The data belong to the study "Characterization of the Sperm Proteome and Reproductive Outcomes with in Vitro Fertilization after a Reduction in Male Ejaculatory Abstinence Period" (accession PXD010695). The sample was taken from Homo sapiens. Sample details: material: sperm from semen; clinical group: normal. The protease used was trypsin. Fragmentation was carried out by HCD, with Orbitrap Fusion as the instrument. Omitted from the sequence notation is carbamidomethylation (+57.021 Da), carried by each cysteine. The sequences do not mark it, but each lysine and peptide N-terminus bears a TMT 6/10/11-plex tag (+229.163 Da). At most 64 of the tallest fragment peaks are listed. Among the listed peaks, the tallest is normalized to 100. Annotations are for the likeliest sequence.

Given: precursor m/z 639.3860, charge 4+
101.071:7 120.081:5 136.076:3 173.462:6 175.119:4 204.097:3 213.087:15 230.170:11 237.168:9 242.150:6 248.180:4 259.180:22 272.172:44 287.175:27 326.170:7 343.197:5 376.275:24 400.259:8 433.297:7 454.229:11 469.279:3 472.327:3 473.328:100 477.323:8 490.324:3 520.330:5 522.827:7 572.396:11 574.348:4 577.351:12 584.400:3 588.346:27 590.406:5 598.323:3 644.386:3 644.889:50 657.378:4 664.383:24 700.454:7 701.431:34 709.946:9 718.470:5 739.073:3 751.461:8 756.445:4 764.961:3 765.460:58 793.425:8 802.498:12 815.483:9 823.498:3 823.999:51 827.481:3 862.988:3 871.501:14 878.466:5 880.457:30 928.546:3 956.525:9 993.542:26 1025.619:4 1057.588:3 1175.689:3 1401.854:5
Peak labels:
101.07,Q immonium
213.09,int(PD)
230.17,cleaved tag
237.17,y2 2+
242.15,int(LQ)
326.17,int(PDL)
376.28,y1
454.23,int(LQPD)
473.33,y2
522.83,b6 2+
572.40,y3
588.35,b7 2+
644.89,b8 2+
700.45,y4
701.43,b9 2+
765.46,b10 2+
862.99,b12-NH3 2+
871.50,b12 2+
1025.62,y7
1175.69,b7
1401.85,b9
Top candidate: AKESLGMLLQPDLQVPK
Chance of being right: 0.99
Chemical formula: C107[13C]12H203N24[15N]3O31S; Calculated mass: 2553.5173 Da; Precursor mass error: -0.9 ppm; Share of listed intensity explained: 50%; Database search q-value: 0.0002; Source protein: Spermatogenesis-associated protein 31H1 (SPATA31H1, Q68DN1); Residues: 189-205; Organism: Homo sapiens; Neutral mass: 2553.515 Da